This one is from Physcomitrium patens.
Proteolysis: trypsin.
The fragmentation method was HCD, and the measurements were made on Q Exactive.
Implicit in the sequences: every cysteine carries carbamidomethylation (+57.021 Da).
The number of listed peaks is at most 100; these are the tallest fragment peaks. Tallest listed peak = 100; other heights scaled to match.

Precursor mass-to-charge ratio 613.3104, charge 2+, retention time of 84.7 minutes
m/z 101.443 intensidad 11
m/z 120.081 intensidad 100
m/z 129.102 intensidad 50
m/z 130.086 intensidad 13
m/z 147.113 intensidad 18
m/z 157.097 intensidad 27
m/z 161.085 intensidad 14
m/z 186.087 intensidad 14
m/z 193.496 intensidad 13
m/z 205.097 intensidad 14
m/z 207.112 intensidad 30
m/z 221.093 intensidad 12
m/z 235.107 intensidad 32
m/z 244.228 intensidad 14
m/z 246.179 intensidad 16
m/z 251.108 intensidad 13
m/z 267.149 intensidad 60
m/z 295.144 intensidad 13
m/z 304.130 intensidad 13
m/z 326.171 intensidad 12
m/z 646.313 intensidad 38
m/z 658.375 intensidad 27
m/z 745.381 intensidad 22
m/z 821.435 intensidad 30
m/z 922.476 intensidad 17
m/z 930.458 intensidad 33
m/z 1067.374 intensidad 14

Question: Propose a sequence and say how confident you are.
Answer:
- GVM[Oxidation]TYVSPEVK, probability 0.99

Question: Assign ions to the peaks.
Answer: 129.102 is a2, 130.086 is y1-NH3, 147.113 is y1, 157.097 is b2, 246.179 is y2, 304.130 is b3, 326.171 is int. PEV, 658.375 is y6, 821.435 is y7, 922.476 is y8

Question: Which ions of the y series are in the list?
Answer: y1, y2, y6, y7 and y8.